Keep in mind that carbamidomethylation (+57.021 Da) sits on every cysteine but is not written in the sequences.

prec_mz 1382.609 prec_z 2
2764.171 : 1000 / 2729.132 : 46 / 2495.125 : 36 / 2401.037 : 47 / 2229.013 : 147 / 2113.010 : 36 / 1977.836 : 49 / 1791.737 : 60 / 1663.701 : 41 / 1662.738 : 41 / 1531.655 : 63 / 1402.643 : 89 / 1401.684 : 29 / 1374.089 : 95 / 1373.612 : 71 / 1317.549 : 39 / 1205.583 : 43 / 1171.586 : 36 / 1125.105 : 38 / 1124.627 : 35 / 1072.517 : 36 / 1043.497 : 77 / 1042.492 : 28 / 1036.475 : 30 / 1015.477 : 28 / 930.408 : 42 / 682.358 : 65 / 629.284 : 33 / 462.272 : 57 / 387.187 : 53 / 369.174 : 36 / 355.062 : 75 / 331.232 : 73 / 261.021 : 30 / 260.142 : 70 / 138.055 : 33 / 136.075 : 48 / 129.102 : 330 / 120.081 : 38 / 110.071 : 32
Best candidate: (ac)-TKDQNGTWEMESNENFEGYMKAL
Posterior probability: 90%
Runners-up: none
Elemental formula: C118H174N30O43S2; Monoisotopic mass: 2763.1792 Da; Explained intensity: 59%; Cleavages seen: 11 of 22; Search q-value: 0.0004; Protein: Retinol-binding protein 2 (Rbp2, Q08652); Taxon: Mus musculus; Neutral mass: 2763.203 Da; Order not shown by the fragments: T1-D3, Q4-N5, G6-T7, S12-E14, N15-E17, G18-Y19, K21-L23
Ions assigned: 120.08 is Imm-F, 136.08 is Imm-Y, 331.23 is y3, 369.17 is b3-H2O, 387.19 is b3, 462.27 is y4, 629.28 is b5, 682.36 is y6, 1072.52 is y9, 1373.61 is precursor-H2O(2+), 1374.09 is precursor-NH3(2+), 1402.64 is y12, 1531.66 is y13, 1662.74 is y14, 1791.74 is y15, 1977.84 is y16, 2764.17 is precursor

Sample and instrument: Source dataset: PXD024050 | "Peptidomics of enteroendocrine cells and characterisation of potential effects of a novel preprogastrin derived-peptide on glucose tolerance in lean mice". Source organism: Mus musculus. FACS-sorted cells or tissue homogenised in 6 M guanidine HCl, 80% acetonitrile precipitation, HLB µElution SPE, reduction and alkylation; nano-flow LC-MS/MS on Q Exactive Plus, data-dependent acquisition, PEAKS identification. Proteolytic digestion was not part of the sample preparation.